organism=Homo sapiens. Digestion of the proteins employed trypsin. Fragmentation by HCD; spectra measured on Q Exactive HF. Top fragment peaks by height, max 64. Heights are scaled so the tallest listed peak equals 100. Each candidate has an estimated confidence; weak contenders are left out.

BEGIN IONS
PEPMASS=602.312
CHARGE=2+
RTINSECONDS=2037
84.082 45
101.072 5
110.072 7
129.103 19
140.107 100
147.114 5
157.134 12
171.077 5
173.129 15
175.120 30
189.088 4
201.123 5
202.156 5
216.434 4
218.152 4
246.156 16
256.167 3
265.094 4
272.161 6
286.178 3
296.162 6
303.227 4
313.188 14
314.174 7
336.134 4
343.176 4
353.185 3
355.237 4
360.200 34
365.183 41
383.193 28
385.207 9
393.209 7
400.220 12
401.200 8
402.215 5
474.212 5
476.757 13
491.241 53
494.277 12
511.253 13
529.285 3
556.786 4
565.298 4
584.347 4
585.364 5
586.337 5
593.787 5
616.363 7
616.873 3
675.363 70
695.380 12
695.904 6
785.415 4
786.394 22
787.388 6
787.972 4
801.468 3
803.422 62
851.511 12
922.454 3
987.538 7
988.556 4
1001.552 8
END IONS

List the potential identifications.
ESK[Propionyl]QK[Propionyl]MNAR
ID confidence: strong
Not ruled out: none

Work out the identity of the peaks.
101.072: imm Q
175.120: y1
189.088: a2
246.156: y2
272.161: internal SK[Propionyl]
313.188: internal K[Propionyl]Q
343.176: y3-NH3
360.200: y3
383.193: b3-H2O
400.220: internal SK[Propionyl]Q
401.200: b3
402.215: y6++
474.212: y4-NH3
491.241: y4
494.277: y7++
511.253: b4-H2O
675.363: y5
695.380: b5-H2O
786.394: y6-NH3
803.422: y6
987.538: y7

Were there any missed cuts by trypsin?
No missed cleavages.